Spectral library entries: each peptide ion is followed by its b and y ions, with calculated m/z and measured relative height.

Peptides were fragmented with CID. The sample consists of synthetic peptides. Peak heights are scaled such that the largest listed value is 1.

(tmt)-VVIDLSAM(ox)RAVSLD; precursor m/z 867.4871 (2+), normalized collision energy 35
[656.418]=1.00 (b4)
[700.910]=0.55 (b11^2)
[1078.556]=0.55 (y10)
[769.502]=0.45 (b5)
[800.968]=0.45 (b13^2)
[744.426]=0.36 (b12^2)
[329.239]=0.18 (b1)
[428.307]=0.18 (b2)
[651.376]=0.18 (b10^2)
[541.391]=0.09 (b3)
[1306.667]=0.09 (y12)
[1405.736]=0.09 (y13)

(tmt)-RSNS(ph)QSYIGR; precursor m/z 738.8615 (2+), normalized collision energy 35
[723.378]=1.00 (y6)
[508.288]=0.75 (y4)
[595.320]=0.67 (y5)
[1091.452]=0.67 (y9)
[623.295]=0.61 (b8^2)
[386.271]=0.58 (b1)
[345.224]=0.49 (y3)
[1245.583]=0.42 (b8)
[651.806]=0.37 (b9^2)
[587.346]=0.34 (b3)
[566.753]=0.31 (b7^2)
[890.377]=0.25 (y7)
[1302.604]=0.24 (b9)
[473.303]=0.22 (b2)
[232.140]=0.15 (y2)
[1132.499]=0.15 (b7)
[445.692]=0.12 (y7^2)
[441.705]=0.10 (b5^2)
[485.221]=0.08 (b6^2)
[502.714]=0.07 (y8^2)
[882.403]=0.07 (b5)
[1004.420]=0.07 (y8)
[362.193]=0.06 (y6^2)
[546.229]=0.06 (y9^2)
[969.435]=0.06 (b6)
[754.345]=0.03 (b4)
[298.164]=0.01 (y5^2)

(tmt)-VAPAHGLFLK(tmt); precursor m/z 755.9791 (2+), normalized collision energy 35
[1111.682]=1.00 (y8)
[400.276]=0.45 (b2)
[806.534]=0.42 (y5)
[1182.720]=0.37 (y9)
[329.239]=0.33 (b1)
[376.276]=0.29 (y1)
[591.863]=0.24 (y9^2)
[636.428]=0.24 (y3)
[943.593]=0.23 (y6)
[705.424]=0.21 (b5)
[489.360]=0.19 (y2)
[1135.682]=0.19 (b9)
[568.366]=0.16 (b4)
[1022.598]=0.14 (b8)
[749.512]=0.10 (y4)
[875.530]=0.10 (b7)
[556.345]=0.08 (y8^2)
[472.300]=0.07 (y6^2)
[1014.630]=0.06 (y7)
[511.803]=0.05 (b8^2)
[497.328]=0.04 (b3)
[762.446]=0.04 (b6)
[507.819]=0.03 (y7^2)
[438.269]=0.02 (b7^2)
[353.216]=0.01 (b5^2)

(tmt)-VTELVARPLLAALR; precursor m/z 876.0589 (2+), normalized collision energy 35
[753.498]=1.00 (y7)
[789.003]=0.78 (b13^2)
[732.461]=0.58 (b12^2)
[1576.999]=0.54 (b13)
[596.898]=0.50 (y11^2)
[672.413]=0.46 (b4)
[771.481]=0.46 (b5)
[842.518]=0.41 (b6)
[559.329]=0.39 (b3)
[604.882]=0.38 (b9^2)
[1463.915]=0.30 (b12)
[998.620]=0.26 (b7)
[661.424]=0.21 (b10^2)
[329.239]=0.20 (b1)
[1192.789]=0.17 (y11)
[288.203]=0.16 (y2)
[711.943]=0.14 (y13^2)
[430.286]=0.13 (b2)
[696.942]=0.13 (b11^2)
[543.361]=0.09 (y5)
[980.636]=0.09 (y9)
[1208.756]=0.09 (b9)
[656.445]=0.08 (y6)
[1321.831]=0.08 (y12)
[359.240]=0.07 (y3)
[1392.878]=0.07 (b11)
[499.813]=0.05 (b7^2)
[1422.879]=0.05 (y13)
[377.253]=0.04 (y7^2)
[490.822]=0.04 (y9^2)
[1079.705]=0.04 (y10)
[455.303]=0.03 (y8^2)
[548.340]=0.03 (b8^2)
[909.599]=0.03 (y8)
[1095.672]=0.03 (b8)

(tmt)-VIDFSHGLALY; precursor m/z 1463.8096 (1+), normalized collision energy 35
[1282.736]=1.00 (b10)
[1169.652]=0.81 (b9)
[1098.615]=0.53 (b8)
[985.530]=0.27 (b7)
[557.350]=0.21 (b3)
[928.509]=0.21 (b6)
[791.450]=0.16 (b5)
[704.418]=0.10 (b4)
[907.467]=0.06 (y8)
[1135.578]=0.06 (y10)
[1022.494]=0.04 (y9)
[673.367]=0.03 (y6)
[442.323]=0.01 (b2)
[760.399]=0.01 (y7)

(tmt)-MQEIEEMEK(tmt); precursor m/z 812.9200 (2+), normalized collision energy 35
[618.312]=1.00 (b3)
[1007.528]=0.83 (y6)
[989.481]=0.80 (b6)
[765.401]=0.79 (y4)
[636.359]=0.76 (y3)
[376.276]=0.71 (y1)
[731.396]=0.68 (b4)
[860.439]=0.63 (b5)
[894.444]=0.63 (y5)
[1249.564]=0.56 (b8)
[1264.629]=0.45 (y8)
[361.211]=0.41 (b1)
[489.269]=0.39 (b2)
[1120.522]=0.35 (b7)
[1136.571]=0.30 (y7)
[505.318]=0.25 (y2)
[632.818]=0.02 (y8^2)
[447.726]=0.01 (y5^2)

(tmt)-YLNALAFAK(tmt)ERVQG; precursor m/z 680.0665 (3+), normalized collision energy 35
[790.466]=1.00 (b10^2)
[823.483]=0.69 (y13^2)
[691.398]=0.67 (b4)
[725.945]=0.60 (b9^2)
[875.519]=0.47 (b6)
[766.941]=0.43 (y12^2)
[620.361]=0.41 (b3)
[459.267]=0.40 (y4)
[804.482]=0.40 (b5)
[617.859]=0.37 (y9^2)
[582.340]=0.33 (y8^2)
[230.137]=0.27 (y4^2)
[393.234]=0.27 (b1)
[709.919]=0.21 (y11^2)
[588.310]=0.20 (y5)
[1016.605]=0.20 (y7)
[506.318]=0.19 (b2)
[945.568]=0.17 (y6)
[1163.673]=0.16 (y8)
[868.517]=0.13 (b11^2)
[1234.711]=0.11 (y9)
[508.806]=0.10 (y7^2)
[1022.587]=0.10 (b7)
[473.288]=0.09 (y6^2)
[918.051]=0.06 (b12^2)
[1093.624]=0.03 (b8)
[1347.795]=0.03 (y10)
[303.166]=0.01 (y3)